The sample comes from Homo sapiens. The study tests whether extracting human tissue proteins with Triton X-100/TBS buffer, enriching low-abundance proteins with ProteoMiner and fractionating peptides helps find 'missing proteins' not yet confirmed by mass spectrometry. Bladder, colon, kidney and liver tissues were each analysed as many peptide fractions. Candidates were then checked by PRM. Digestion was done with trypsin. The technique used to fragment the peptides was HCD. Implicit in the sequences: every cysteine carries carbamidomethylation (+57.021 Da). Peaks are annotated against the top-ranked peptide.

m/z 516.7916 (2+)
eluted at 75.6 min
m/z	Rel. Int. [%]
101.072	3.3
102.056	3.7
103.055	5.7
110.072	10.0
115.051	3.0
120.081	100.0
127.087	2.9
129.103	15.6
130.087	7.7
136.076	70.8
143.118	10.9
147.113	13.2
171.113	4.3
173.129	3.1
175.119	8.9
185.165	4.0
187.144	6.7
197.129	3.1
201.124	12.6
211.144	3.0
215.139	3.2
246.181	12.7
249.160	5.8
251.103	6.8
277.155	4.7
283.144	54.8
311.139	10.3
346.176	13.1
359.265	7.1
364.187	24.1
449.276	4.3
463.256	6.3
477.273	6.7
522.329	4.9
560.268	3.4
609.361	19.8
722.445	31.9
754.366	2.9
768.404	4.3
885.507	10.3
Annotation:
* 147.113 = y(1)
* 246.181 = y(2)
* 359.265 = y(3)
* 522.329 = y(4)
* 609.361 = y(5)
* 722.445 = y(6)
* 885.507 = y(7)
* 311.139 = b(2)
* 129.103 = y(1)-H2O
* 130.087 = y(1)-NH3
* 283.144 = a(2)
* 173.129 = int(IS-CO)
* 201.124 = int(IS)
* 249.160 = int(YI-CO)
* 251.103 = int(SY)
* 277.155 = int(YI)
* 346.176 = int(YIS-H2O)
* 364.187 = int(YIS)
* 463.256 = int(SYLV)
* 477.273 = int(ISYL)
* 120.081 = Imm-F
* 136.076 = Imm-Y
Sequence: FYISYLVK, 99%
Modified residues: none; Formula: C53H77N9O12; Precursor error: -0.5 ppm; Intensity explained: 83%; Bond coverage: 7 of 7; From protein: Uroplakin-2 (UPK2, O00526)